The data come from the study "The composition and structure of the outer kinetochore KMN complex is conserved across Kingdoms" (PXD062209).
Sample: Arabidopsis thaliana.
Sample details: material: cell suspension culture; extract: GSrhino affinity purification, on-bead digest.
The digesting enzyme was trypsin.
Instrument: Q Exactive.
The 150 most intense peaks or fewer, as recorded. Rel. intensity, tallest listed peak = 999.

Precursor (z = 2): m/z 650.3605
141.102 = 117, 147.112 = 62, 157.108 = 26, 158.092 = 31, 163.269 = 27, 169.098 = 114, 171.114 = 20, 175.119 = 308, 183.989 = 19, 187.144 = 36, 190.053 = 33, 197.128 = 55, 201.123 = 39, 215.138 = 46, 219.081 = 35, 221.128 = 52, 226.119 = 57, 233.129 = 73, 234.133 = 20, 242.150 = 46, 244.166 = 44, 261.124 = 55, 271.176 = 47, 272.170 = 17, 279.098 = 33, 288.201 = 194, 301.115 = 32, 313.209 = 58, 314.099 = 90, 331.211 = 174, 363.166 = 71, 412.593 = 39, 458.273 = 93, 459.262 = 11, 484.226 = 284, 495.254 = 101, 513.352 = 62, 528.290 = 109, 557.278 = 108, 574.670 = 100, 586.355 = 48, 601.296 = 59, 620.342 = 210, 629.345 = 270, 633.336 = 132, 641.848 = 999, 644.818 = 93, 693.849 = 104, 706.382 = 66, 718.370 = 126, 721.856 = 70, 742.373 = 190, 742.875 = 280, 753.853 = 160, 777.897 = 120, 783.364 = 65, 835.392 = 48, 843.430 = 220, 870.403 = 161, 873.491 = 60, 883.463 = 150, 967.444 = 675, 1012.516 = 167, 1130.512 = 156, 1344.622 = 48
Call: RREDNLVEIR
Certainty: 0.98
Modified residues: none; Chemical formula: C53H94N20O18; Monoisotopic mass: 1298.7055 Da; Bonds covered: 4 of 9; Measured neutral mass: 1298.706 Da; Residues the ladder does not order: E3-D4, N5-E8
Marked peaks: 157.108: y1-H2O, 158.092: y1-NH3, 175.119: y1, 271.176: y2-NH3, 288.201: y2, 313.209: b2, 557.278: b4, 641.848: precursor-NH3 2+, 1012.516: b8